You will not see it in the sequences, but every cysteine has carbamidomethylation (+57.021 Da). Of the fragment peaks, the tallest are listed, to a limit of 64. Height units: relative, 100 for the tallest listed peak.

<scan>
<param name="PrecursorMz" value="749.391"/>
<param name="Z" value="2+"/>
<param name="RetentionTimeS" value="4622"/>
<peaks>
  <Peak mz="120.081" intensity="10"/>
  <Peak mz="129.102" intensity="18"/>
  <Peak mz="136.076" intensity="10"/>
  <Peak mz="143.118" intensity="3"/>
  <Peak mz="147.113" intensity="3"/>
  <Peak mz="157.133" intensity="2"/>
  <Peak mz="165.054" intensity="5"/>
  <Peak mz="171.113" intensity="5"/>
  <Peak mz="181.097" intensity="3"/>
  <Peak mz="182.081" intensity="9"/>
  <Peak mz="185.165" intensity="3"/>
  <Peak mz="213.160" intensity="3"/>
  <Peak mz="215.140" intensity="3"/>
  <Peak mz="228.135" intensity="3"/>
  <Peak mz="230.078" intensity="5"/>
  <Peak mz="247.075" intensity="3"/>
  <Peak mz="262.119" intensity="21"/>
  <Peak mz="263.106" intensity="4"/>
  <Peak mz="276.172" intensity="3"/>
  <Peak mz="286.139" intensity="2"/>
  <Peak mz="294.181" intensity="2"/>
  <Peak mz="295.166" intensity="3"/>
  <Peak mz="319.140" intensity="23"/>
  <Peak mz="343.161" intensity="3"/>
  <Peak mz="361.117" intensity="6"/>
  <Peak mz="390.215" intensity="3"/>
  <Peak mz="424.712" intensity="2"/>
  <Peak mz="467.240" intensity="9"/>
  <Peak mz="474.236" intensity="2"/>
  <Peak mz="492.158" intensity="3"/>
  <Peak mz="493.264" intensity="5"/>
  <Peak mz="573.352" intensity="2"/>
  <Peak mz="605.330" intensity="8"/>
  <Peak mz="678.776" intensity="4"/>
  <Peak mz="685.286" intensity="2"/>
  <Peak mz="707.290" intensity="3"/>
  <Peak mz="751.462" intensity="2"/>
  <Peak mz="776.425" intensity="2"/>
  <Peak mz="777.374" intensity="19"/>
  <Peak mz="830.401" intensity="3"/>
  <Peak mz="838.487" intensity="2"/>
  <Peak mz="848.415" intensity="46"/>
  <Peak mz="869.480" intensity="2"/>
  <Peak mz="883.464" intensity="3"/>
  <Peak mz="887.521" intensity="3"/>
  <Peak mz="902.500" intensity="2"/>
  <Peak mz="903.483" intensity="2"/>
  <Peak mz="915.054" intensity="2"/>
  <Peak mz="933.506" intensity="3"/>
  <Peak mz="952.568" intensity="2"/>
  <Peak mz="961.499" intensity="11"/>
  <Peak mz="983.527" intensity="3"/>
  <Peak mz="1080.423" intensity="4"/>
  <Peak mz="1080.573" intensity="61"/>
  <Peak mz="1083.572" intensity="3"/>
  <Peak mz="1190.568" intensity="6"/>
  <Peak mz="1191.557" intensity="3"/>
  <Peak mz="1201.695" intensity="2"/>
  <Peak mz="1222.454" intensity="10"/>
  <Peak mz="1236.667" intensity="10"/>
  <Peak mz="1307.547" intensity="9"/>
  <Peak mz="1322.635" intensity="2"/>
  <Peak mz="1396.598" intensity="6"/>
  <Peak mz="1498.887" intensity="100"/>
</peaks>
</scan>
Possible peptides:
1) NFGVPNFLDSFLK	high
Mods: none
Molecular formula: C72H104N16O19
Measured neutral mass: 1496.767 Da
Specificity: one end was not made by the enzyme
Stretches of unproven order: N1-F2, F7-L12
Labelled peaks:
  120.081 imm F
  129.102 y1-H2O
  147.113 y1
  262.119 b2
  319.140 b3
  869.480 y7
  983.527 y8
  1080.573 y9
  1236.667 y11

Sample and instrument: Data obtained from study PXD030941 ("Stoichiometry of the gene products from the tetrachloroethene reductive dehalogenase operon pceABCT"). Proteolysis was carried out with trypsin. Data acquired on Orbitrap Exploris 480.